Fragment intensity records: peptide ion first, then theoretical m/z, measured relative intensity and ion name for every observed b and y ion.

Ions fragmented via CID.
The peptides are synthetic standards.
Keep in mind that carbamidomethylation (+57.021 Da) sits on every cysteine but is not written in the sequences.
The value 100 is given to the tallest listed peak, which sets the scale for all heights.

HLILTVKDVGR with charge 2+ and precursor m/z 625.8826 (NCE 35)
175.119 (2) (y(1))
232.140 (3) (y(2))
251.150 (37) (b(2))
331.209 (31) (y(3))
337.203 (1) (y(6)++)
339.221 (10) (b(6)++)
364.234 (19) (b(3))
403.268 (5) (b(7)++)
444.269 (9) (y(8)++)
446.236 (15) (y(4))
477.318 (21) (b(4))
510.316 (8) (b(9)++)
557.353 (27) (y(10)++)
574.331 (20) (y(5))
578.366 (9) (b(5))
673.399 (15) (y(6))
677.434 (10) (b(6))
774.447 (43) (y(7))
805.529 (6) (b(7))
887.531 (63) (y(8))
920.556 (36) (b(8))
1000.615 (100) (y(9))
1019.625 (9) (b(9))
1076.646 (6) (b(10))
1113.699 (11) (y(10))

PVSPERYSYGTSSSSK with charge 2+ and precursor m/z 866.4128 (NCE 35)
284.160 (7) (b(3))
321.177 (11) (y(3))
381.213 (2) (b(4))
408.209 (11) (y(4))
452.206 (1) (y(9)++)
495.241 (17) (y(5))
510.256 (6) (b(5))
540.261 (1) (b(9)++)
568.772 (3) (b(10)++)
596.289 (8) (y(6))
611.789 (5) (y(11)++)
619.296 (2) (b(11)++)
653.310 (36) (y(7))
662.812 (2) (b(12)++)
666.357 (14) (b(6))
676.310 (2) (y(12)++)
706.328 (2) (b(13)++)
724.836 (53) (y(13)++)
749.844 (3) (b(14)++)
768.352 (100) (y(14)++)
793.360 (7) (b(15)++)
816.373 (23) (y(8))
817.886 (22) (y(15)++)
829.420 (10) (b(7))
903.405 (12) (y(9))
916.452 (22) (b(8))
1066.469 (11) (y(10))
1079.516 (34) (b(9))
1136.537 (16) (b(10))
1222.570 (18) (y(11))
1237.585 (22) (b(11))
1324.617 (13) (b(12))
1351.612 (2) (y(12))
1411.649 (17) (b(13))
1448.665 (25) (y(13))
1498.681 (17) (b(14))
1535.697 (18) (y(14))
1585.713 (11) (b(15))
1634.766 (1) (y(15))

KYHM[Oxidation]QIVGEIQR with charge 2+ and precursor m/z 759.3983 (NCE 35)
292.166 (4) (b(2))
303.178 (3) (y(2))
351.201 (1) (y(6)++)
409.205 (6) (b(6)++)
416.262 (19) (y(3))
429.224 (12) (b(3))
487.250 (1) (b(8)++)
545.290 (11) (y(9)++)
545.304 (11) (y(4))
551.771 (1) (b(9)++)
576.260 (6) (b(4))
602.326 (49) (y(5))
608.313 (3) (b(10)++)
613.819 (100) (y(10)++)
672.342 (4) (b(11)++)
695.351 (56) (y(11)++)
701.394 (50) (y(6))
704.318 (11) (b(5))
814.478 (28) (y(7))
817.403 (11) (b(6))
916.471 (15) (b(7))
942.537 (35) (y(8))
973.492 (4) (b(8))
1089.572 (33) (y(9))
1102.535 (12) (b(9))
1215.619 (5) (b(10))
1226.631 (9) (y(10))
1343.678 (9) (b(11))
1389.694 (3) (y(11))